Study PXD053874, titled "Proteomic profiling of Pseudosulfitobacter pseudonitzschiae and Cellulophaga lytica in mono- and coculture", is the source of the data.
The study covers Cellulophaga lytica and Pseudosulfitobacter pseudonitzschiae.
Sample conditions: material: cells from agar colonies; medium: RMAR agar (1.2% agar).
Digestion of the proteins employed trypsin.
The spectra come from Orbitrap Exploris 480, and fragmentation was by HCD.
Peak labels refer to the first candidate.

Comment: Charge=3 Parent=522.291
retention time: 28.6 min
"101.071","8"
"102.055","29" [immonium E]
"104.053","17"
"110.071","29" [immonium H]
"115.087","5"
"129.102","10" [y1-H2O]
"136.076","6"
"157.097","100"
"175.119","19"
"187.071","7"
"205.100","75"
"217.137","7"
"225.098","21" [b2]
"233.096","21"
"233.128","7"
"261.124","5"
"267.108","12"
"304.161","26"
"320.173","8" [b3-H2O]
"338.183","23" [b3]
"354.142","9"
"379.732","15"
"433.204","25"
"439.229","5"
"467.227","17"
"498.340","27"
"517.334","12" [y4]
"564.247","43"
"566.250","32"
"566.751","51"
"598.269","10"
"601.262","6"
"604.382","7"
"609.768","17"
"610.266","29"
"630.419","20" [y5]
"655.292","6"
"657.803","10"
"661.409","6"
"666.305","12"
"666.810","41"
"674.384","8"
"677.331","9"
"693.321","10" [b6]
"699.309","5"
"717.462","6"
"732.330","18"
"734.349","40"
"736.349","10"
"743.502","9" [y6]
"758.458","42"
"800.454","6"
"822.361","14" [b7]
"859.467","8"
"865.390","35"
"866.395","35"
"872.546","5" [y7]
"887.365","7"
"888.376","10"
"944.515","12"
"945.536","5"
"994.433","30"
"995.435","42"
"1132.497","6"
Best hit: HSLPEEELIEKLK
Estimated confidence: 90%
Could also be: none close
Modifications: none; Formula: C70H117N17O23; Intensity explained: 16%; Cleavages seen: 6 of 12; Protein match: D-3-phosphoglycerate dehydrogenase (Celly_0320, F0RHP6); Residues: 262-274; Taxon: Cellulophaga lytica
Probably co-isolated: TMLSHEMGLMEER (3+), giving 175.119: y1; 233.096: b2; 304.161: y2; 433.204: y3; 564.247: y4; 677.331: y5; 699.309: b6; 734.349: y6; 865.390: y7; 994.433: y8